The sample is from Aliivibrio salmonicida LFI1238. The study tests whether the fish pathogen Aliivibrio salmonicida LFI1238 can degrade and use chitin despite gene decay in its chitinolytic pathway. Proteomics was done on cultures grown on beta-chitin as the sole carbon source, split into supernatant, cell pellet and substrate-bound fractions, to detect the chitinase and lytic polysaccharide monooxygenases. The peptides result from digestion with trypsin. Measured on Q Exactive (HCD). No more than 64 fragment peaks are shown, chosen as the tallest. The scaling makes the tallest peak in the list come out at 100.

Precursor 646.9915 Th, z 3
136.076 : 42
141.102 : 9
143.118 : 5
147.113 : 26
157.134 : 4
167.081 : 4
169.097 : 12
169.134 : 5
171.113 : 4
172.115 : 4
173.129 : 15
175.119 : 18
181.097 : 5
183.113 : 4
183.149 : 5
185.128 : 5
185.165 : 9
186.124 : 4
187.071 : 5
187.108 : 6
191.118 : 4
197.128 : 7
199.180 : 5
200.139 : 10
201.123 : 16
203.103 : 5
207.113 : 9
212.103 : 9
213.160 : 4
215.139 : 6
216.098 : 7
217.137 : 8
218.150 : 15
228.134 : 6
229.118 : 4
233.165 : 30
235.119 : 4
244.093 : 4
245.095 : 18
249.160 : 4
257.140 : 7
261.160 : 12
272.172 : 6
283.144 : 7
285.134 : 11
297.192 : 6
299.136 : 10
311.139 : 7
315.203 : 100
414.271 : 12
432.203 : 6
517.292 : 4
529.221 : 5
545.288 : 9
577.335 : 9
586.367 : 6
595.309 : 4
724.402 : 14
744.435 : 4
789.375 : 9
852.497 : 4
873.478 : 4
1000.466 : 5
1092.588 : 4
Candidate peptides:
* LFFHPM[Oxidation]PNSQFYVPAK, high
Precursor error: +1.5 ppm; Share of listed intensity explained: 70%; Backbone bonds with an ion: 10 of 15; Organism: Aliivibrio salmonicida
Fragment ions: 315.20 y3 | 136.08 imm. Y | 233.17 a2 | 147.11 y1 | 245.10 int PM[Oxidation] | 201.12 y2-NH3 | 218.15 y2 | 724.40 y6 | 414.27 y4 | 169.10 int PA | 261.16 b2 | 285.13 int FH | 200.14 y2-H2O | 299.14 int PNS | 789.38 b6 | 545.29 b4 | 577.34 y5 | 212.10 int PN | 141.10 int PA-CO | 216.10 int SQ | 257.14 int FH-CO | 311.14 int FY | 283.14 int FY-CO | 197.13 int VP | 432.20 int FFH | 297.19 y3-H2O | 1000.47 b8 | 169.13 int VP-CO | 529.22 int FHPM[Oxidation] | 517.29 a4 | 235.12 int HP